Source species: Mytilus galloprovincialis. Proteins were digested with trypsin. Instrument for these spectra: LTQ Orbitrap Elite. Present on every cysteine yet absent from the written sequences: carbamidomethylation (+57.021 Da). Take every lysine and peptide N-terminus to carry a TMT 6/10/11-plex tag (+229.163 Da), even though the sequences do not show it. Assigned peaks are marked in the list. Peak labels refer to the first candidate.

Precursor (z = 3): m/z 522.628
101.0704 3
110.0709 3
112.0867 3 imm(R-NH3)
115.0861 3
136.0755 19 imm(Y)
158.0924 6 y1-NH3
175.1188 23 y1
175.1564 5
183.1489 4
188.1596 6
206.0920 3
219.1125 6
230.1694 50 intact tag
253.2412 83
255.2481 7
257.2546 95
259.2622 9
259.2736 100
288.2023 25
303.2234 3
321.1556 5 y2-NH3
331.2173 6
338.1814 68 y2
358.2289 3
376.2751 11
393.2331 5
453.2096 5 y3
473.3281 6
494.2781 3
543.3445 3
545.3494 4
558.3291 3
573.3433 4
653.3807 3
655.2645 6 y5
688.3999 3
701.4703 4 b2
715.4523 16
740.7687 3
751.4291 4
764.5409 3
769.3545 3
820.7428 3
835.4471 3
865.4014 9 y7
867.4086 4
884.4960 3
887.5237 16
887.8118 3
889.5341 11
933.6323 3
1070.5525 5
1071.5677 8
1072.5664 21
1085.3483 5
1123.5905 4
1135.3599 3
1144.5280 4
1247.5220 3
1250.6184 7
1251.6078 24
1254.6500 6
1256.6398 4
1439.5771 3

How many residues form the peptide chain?
Residues: 9.

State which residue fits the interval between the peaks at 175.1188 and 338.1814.
Gap of 163.0626 observed, consistent with residue mass 163.0633 for tyrosine (Y).

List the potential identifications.
KNPISDDYR (prob. 99%)

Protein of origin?
non-specific serine/threonine protein kinase (MGAL_10B001081, A0A8B6HD03), residues 15 to 23.

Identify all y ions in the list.
y1, y2, y3, y5 and y7.

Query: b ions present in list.
b2.

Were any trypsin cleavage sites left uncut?
Total missed: 1 (after K1).